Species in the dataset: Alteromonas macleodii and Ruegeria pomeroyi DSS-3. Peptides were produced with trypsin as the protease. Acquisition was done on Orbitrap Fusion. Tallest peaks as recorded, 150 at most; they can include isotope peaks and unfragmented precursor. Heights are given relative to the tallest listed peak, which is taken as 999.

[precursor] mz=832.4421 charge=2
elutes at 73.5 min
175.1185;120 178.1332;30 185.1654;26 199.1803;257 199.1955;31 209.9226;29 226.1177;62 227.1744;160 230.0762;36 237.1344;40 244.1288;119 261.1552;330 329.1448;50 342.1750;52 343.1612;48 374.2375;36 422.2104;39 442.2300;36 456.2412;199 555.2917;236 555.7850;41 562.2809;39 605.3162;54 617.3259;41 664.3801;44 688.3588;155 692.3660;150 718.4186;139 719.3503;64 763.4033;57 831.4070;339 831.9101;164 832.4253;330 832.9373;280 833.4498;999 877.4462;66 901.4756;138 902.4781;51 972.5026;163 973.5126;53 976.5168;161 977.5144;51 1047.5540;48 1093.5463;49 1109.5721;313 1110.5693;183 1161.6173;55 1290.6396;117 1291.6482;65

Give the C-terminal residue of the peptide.
Lysine [K].

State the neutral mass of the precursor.
1662.870 Da [(m/z − 1.00728) × 2].

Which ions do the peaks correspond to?
261.16 is y2 | 1109.57 is y10 | 199.18 is a2 | 555.29 is y10^2 | 456.24 is b4 | 1110.57 is y10 iso1 | 972.50 is y9 | 976.52 is b9 | 227.17 is b2 | 688.36 is y6 | 692.37 is b6 | 901.48 is y8 | 244.13 is y2-NH3 | 1290.64 is b12 | 877.45 is b8 | 1291.65 is b12 iso1 | 719.35 is y13^2 | 763.40 is b7 | 1161.62 is b11 | 973.51 is y9 iso1 | 902.48 is y8 iso1 | 977.51 is b9 iso1 | 329.14 is internal NDV | 1047.55 is b10 | 343.16 is internal LND | 617.33 is y5 | 237.13 is internal VH | 422.21 is internal VHAN | 374.24 is y3 | 230.08 is internal ND | 442.23 is y8-H2O^2

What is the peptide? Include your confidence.
LLNDVHANVANELNK [99%]

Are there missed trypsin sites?
Count: 0.